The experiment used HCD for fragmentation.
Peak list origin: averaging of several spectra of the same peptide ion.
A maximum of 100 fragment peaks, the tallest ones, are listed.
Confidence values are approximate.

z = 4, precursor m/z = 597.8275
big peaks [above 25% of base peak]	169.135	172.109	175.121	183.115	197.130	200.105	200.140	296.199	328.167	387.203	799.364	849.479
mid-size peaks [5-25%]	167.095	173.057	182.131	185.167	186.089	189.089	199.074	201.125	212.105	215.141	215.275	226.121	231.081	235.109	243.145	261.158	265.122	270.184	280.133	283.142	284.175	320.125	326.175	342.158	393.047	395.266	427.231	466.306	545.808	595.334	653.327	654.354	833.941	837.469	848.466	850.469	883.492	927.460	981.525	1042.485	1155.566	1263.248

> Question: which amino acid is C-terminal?
Arginine [R].

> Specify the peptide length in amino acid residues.
Residues: 22.

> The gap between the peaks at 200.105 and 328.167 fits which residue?
For a gap of 128.062, the match is glutamine (Q), with residue mass 128.059.

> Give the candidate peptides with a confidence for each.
{"[+57.0215]-AAQVPVVVAVNKIDKPEADPDR": "99%"}

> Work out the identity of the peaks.
175.121 y1, 387.203 y3, 799.364 y7, 927.460 y8, 1042.485 y9, 1155.566 y10, 833.941 y15(2+), 883.492 y16(2+), 981.525 y18(2+), 200.105 b2, 328.167 b3, 427.231 b4, 172.109 a2, 169.135 VP-CO internal, 197.130 VP internal, 243.145 NK internal, 270.184 VVA internal, 296.199 VPV internal, 395.266 VPVV internal, 466.306 PVVVA internal